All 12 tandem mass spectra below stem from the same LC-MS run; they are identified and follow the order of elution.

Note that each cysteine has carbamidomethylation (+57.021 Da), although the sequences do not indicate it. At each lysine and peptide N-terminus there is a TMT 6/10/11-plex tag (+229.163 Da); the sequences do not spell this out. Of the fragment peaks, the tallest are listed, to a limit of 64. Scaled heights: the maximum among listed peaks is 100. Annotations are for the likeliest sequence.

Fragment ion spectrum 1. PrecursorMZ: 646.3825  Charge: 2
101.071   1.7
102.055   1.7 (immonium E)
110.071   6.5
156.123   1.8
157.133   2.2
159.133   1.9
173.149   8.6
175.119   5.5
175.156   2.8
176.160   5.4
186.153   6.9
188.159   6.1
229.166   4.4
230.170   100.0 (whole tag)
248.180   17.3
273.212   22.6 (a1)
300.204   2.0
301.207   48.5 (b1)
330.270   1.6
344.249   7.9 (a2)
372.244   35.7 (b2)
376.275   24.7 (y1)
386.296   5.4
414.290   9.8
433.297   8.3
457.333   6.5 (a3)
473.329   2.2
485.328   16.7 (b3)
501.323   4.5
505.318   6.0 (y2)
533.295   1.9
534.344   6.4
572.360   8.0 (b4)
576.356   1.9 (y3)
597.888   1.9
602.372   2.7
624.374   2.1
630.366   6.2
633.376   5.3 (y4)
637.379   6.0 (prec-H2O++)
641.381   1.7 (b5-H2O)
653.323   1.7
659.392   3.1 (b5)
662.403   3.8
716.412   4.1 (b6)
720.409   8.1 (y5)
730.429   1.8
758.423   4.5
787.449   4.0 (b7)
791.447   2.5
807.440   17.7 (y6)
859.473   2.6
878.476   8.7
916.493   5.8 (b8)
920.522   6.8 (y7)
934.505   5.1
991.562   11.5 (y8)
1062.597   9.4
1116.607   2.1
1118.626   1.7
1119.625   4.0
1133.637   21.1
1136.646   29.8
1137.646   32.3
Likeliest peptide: AAISSGAEK
Match confidence: 99%
Precursor mass error: -3.5 ppm | Residues the ladder does not order: none

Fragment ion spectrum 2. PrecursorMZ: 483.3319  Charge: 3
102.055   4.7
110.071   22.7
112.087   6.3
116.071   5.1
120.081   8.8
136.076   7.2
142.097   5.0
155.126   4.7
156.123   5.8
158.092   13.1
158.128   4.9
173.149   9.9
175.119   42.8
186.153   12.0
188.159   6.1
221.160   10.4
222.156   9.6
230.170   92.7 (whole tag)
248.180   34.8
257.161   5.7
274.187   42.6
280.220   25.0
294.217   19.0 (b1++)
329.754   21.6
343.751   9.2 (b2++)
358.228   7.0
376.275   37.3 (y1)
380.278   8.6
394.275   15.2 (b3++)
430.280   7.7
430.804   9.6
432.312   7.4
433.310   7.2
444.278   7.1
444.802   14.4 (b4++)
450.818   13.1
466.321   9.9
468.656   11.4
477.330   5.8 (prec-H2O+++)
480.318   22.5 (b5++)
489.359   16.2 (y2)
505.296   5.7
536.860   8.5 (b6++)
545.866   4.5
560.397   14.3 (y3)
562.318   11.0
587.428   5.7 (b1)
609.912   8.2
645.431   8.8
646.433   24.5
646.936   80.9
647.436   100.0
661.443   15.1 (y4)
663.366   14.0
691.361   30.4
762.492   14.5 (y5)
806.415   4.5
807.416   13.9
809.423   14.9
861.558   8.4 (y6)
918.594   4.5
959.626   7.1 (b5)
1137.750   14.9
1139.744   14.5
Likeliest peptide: KVTTAIK
Match confidence: 99%
Precursor mass error: -0.3 ppm | Residues the ladder does not order: none

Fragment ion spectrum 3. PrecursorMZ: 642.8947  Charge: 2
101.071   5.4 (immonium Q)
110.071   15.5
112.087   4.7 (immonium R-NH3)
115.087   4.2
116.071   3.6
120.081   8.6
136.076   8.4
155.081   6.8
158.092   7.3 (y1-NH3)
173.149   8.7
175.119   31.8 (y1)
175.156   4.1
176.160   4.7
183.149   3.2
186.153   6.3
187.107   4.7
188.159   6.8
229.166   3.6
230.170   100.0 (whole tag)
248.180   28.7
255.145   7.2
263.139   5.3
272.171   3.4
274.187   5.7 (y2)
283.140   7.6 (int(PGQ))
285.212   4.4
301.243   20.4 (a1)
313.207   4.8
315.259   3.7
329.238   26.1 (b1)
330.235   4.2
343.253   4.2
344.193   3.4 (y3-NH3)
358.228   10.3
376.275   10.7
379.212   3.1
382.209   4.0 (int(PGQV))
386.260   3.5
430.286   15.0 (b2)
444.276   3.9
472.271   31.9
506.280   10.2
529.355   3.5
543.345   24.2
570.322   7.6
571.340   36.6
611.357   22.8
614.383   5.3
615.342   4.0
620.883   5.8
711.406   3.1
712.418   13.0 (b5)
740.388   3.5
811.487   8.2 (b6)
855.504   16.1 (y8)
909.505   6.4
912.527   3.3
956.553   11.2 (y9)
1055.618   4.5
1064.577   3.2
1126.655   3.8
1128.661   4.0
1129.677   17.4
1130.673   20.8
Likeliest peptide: VTPGQVISVR
Match confidence: 99%
Precursor mass error: -1.2 ppm | Residues the ladder does not order: P3-Q5, I7-S8

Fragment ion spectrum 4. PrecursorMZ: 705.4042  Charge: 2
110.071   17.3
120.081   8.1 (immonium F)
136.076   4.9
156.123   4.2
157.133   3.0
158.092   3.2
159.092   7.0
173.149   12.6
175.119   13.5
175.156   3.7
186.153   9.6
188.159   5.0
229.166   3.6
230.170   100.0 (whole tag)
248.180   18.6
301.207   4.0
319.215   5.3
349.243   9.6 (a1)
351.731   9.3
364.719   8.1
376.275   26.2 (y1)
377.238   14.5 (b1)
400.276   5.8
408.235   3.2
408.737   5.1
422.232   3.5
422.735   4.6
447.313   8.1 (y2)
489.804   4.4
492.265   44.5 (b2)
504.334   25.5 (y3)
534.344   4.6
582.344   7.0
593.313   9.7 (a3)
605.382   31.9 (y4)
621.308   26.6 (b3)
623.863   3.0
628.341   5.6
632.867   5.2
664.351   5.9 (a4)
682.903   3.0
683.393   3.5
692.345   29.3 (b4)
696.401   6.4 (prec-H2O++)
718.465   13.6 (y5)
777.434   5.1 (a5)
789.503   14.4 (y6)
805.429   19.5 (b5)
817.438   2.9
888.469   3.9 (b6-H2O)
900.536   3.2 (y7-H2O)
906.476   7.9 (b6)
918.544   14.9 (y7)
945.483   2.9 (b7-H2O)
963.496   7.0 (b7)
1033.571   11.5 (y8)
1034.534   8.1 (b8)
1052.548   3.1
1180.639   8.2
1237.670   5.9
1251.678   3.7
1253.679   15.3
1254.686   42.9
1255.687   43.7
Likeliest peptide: FDEALTGAK
Match confidence: 99%
Precursor mass error: -2.1 ppm | Residues the ladder does not order: none

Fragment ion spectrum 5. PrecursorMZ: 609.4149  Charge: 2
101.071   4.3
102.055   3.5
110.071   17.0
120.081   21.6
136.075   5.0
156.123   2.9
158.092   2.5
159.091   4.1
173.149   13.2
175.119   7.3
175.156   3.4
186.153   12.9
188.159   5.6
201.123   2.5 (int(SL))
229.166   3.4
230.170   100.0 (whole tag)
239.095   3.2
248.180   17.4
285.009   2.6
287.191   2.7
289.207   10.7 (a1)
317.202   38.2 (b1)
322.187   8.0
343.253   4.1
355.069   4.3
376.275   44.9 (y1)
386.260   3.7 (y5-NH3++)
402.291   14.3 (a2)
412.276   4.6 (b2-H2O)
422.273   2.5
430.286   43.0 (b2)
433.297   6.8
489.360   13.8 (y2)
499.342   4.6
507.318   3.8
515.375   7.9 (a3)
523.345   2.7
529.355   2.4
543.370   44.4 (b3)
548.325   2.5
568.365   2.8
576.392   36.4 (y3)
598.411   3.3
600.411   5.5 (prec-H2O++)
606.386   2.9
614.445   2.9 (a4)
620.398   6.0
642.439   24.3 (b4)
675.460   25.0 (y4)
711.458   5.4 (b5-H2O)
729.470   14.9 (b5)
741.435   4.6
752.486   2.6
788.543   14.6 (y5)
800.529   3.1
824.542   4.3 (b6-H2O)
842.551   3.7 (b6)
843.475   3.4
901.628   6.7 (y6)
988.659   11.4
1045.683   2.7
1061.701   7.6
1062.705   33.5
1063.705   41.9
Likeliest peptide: SLLVSLK
Match confidence: 99%
Precursor mass error: -0.7 ppm | Residues the ladder does not order: none

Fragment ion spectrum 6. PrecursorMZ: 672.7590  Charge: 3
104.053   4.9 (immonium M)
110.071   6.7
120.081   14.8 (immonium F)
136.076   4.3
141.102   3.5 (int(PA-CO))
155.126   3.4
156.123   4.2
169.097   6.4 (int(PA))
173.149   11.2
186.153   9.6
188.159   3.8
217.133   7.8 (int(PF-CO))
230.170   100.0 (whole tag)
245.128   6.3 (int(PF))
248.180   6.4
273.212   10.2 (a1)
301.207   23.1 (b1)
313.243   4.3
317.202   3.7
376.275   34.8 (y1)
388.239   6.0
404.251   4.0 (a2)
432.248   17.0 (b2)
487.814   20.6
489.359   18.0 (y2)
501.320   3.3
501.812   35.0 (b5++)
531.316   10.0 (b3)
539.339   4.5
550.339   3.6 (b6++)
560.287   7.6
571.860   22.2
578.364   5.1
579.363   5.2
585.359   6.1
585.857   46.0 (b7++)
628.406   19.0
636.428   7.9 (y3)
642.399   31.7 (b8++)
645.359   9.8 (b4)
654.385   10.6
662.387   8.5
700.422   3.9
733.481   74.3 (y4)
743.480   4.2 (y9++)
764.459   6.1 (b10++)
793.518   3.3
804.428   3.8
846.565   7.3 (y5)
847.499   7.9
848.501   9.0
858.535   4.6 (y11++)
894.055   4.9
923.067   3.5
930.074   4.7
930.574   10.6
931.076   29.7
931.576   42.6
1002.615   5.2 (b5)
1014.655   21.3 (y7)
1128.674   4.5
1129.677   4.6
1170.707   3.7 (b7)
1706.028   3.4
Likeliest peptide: AMVNKPALPFLK
Match confidence: 99%
Precursor mass error: -1.1 ppm | Residues the ladder does not order: none

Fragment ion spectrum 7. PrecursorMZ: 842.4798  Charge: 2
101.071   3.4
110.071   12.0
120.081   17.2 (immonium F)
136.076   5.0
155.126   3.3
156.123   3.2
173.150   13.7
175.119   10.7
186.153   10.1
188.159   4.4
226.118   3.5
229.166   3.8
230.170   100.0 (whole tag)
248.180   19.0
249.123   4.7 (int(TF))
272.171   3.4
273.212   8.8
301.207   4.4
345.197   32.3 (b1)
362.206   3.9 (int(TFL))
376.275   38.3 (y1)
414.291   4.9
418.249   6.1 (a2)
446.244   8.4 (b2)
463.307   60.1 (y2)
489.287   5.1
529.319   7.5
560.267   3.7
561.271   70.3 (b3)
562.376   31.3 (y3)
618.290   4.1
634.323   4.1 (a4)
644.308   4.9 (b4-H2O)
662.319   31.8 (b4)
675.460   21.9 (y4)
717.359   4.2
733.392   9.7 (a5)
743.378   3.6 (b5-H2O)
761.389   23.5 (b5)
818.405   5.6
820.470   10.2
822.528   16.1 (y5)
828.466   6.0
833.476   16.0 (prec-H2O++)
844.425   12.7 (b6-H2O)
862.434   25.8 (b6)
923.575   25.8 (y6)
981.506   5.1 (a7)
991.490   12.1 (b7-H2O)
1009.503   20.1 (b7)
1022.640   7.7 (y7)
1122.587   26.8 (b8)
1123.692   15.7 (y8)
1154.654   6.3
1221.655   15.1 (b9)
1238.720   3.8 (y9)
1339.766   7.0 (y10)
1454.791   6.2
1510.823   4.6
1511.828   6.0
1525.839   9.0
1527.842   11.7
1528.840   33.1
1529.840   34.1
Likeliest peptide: DTDTVTFLVSK
Match confidence: 99%
Precursor mass error: -2.7 ppm | Residues the ladder does not order: none

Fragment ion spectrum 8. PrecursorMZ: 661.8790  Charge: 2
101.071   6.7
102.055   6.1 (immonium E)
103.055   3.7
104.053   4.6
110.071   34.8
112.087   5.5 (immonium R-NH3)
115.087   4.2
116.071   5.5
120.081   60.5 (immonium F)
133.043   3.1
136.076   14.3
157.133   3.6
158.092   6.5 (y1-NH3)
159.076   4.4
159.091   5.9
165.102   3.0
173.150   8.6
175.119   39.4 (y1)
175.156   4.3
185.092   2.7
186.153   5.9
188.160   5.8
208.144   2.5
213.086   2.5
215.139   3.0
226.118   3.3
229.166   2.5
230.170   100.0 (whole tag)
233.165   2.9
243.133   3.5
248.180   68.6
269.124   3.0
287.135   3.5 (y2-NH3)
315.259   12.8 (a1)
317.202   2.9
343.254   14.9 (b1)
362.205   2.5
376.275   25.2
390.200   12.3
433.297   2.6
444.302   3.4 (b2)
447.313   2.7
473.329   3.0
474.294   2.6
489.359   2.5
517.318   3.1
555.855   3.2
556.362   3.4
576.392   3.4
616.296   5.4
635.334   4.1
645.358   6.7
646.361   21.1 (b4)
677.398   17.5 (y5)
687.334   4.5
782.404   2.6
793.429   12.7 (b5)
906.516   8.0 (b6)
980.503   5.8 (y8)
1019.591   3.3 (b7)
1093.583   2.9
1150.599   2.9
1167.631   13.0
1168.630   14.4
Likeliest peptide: ITSDFLLER
Match confidence: 99%
Precursor mass error: -0.8 ppm | Residues the ladder does not order: S3-D4

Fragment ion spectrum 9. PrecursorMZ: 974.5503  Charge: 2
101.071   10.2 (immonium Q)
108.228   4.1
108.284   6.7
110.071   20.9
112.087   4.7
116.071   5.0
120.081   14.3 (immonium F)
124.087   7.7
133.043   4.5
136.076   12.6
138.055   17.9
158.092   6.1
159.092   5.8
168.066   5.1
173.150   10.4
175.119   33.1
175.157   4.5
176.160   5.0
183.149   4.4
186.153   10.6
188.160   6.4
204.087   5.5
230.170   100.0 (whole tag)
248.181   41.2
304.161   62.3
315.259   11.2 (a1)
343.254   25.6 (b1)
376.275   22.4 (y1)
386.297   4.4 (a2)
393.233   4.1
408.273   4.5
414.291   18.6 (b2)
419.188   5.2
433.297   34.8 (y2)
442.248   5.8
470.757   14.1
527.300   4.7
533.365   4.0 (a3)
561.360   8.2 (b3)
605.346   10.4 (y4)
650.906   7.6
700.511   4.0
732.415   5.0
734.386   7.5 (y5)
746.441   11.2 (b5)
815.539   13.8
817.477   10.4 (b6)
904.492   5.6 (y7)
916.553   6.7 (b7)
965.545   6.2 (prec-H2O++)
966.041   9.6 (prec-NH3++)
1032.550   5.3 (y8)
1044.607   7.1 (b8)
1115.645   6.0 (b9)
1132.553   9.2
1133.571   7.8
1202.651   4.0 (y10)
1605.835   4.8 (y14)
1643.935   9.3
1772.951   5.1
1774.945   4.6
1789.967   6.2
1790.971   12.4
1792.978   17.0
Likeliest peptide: LAFGQAVQAVEGDGK
Match confidence: 99%
Precursor mass error: +1.5 ppm | Residues the ladder does not order: G4-Q5, G12-D13

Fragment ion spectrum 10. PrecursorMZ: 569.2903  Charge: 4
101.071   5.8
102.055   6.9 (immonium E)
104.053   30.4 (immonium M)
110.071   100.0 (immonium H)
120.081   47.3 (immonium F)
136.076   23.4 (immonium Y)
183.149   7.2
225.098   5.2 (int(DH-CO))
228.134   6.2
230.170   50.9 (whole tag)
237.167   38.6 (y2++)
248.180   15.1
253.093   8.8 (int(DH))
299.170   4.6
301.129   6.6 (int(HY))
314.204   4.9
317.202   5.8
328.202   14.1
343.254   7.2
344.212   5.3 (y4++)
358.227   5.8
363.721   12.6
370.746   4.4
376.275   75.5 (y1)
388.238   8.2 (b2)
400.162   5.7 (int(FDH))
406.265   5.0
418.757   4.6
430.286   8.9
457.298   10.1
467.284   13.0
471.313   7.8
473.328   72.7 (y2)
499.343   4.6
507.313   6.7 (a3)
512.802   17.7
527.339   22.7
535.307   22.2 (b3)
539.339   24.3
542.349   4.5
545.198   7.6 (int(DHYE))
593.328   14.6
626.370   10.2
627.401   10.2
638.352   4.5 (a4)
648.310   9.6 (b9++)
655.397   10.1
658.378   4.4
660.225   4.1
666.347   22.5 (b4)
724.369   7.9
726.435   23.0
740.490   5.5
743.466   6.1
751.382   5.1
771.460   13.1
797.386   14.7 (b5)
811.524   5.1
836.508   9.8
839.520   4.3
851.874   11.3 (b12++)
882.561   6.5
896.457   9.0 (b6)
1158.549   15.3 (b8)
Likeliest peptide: GTFMMVFDHYEDVPK
Match confidence: 99%
Precursor mass error: +2.4 ppm | Residues the ladder does not order: G1-T2, F7-D8, Y10-E11

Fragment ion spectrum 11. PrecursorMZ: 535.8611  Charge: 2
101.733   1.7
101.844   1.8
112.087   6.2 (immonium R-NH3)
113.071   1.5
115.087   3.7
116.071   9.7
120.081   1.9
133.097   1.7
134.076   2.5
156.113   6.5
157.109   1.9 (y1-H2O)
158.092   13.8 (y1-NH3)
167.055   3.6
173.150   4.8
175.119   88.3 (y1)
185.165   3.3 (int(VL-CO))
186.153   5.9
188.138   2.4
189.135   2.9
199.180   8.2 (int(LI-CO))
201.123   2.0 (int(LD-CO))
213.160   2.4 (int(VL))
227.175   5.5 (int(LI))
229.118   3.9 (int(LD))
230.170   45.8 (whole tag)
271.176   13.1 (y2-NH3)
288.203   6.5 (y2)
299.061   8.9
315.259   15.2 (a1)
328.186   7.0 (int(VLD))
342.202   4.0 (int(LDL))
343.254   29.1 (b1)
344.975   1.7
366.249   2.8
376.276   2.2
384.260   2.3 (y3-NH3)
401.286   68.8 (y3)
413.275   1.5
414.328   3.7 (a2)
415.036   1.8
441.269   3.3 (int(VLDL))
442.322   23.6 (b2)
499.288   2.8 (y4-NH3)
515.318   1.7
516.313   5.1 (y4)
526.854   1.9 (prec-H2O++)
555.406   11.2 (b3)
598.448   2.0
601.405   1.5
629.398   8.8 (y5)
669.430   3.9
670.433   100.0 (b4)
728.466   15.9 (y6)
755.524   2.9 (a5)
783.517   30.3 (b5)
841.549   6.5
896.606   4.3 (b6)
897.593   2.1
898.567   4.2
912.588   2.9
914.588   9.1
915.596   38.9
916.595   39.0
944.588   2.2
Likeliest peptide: LVLDLIR
Match confidence: 98%
Precursor mass error: +1.3 ppm | Residues the ladder does not order: none

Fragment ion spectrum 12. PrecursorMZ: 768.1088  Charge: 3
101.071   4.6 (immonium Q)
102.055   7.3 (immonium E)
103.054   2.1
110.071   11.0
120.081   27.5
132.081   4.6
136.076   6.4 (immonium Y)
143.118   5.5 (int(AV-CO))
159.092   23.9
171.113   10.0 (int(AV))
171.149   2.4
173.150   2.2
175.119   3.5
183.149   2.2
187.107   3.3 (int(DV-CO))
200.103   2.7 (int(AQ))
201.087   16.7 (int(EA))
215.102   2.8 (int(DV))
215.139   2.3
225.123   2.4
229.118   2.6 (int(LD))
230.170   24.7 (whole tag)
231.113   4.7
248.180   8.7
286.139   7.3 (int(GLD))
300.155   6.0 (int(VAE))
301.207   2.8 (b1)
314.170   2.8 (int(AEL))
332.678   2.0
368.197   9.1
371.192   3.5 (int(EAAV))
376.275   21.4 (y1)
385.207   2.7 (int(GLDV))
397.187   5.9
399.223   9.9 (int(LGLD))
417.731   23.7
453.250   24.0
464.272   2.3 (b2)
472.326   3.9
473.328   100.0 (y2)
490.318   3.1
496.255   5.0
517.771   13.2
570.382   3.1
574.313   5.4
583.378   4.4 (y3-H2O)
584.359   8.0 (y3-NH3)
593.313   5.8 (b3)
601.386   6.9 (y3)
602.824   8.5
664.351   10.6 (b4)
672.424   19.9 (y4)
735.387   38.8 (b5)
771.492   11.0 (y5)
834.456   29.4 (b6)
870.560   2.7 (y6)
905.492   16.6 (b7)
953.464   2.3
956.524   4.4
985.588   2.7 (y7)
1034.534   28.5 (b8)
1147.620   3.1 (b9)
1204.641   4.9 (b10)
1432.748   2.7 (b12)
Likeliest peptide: AYEAAVAELGLDVVAQPK
Match confidence: 99%
Precursor mass error: +2.6 ppm | Residues the ladder does not order: none

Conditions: The digest was prepared with trypsin. Acquisition: HCD on Q Exactive.